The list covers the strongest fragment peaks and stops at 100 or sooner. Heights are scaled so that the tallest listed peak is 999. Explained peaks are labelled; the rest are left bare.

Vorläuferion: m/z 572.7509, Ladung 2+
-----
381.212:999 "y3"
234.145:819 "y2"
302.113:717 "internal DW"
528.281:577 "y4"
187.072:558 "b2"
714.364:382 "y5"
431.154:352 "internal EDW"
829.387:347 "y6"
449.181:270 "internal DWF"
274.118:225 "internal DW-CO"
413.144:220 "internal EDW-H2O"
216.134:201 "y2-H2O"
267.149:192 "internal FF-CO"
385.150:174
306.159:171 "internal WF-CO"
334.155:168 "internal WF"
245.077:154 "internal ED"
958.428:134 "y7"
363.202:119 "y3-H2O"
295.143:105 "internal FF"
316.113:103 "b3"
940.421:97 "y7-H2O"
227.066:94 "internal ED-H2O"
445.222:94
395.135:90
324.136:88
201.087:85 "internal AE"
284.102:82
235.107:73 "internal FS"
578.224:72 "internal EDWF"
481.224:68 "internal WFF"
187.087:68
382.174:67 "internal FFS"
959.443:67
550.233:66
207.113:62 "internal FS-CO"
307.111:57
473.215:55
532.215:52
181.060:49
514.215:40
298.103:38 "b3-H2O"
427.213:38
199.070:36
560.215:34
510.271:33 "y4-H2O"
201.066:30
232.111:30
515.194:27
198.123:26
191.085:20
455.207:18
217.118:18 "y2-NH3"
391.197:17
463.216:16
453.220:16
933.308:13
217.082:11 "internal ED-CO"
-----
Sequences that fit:
- DAEDWFFSK [99%]
Mods: none
Elemental formula: C54H69N11O17
Monoisotopic mass: 1143.4873 Da
Precursor mass error: -0.0 ppm
Share of listed intensity explained: 85%
Cleavages seen: 6 of 8
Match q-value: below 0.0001
Source protein: Keratin, type I cytoskeletal 17 (KRT17, Q04695)
Residues: 270-278
Protein's organism: Homo sapiens
Stretches of unproven order: D1-A2, S8-K9

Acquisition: The sample derives from Homo sapiens. Sample details: strain: SupT1; material: virion RNA interactome capture eluate (oligo(dT) capture of purified viral particles). Proteolytic enzyme: trypsin. Spectra from Q Exactive. Multiply charged fragments may be listed at their singly charged m/z, since the data were charge-deconvoluted.